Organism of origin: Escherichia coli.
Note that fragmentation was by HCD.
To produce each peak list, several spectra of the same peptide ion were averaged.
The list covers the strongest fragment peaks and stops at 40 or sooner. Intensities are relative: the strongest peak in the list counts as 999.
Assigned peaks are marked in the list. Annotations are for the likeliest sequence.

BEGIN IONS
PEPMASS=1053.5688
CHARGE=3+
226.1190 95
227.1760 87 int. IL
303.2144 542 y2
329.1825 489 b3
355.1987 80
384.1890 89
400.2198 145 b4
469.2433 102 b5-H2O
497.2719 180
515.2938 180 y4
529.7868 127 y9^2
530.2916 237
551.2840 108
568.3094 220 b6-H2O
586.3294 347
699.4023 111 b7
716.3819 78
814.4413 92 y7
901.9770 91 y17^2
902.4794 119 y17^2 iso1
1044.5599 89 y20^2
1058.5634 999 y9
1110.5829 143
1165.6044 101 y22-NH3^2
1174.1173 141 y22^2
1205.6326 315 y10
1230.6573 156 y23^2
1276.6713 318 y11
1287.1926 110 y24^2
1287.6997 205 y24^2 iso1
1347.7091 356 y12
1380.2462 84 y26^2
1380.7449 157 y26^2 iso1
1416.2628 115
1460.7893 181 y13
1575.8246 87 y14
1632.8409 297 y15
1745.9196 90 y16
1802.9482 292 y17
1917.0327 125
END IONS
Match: TNLASVILQMTALGLGDIAAFPFVEAPDKR - 99%
Modified residues: none | Elemental formula: C143H232N36O42S | Calculated monoisotopic mass: 3157.6846 Da | Explained intensity: 80% | Bond coverage: 18 of 29 | Order not shown by the fragments: T1-L3, S5-V6, Q9-M10, T11-L13, P22-F23, V24-A26, P27-D28, K29-R30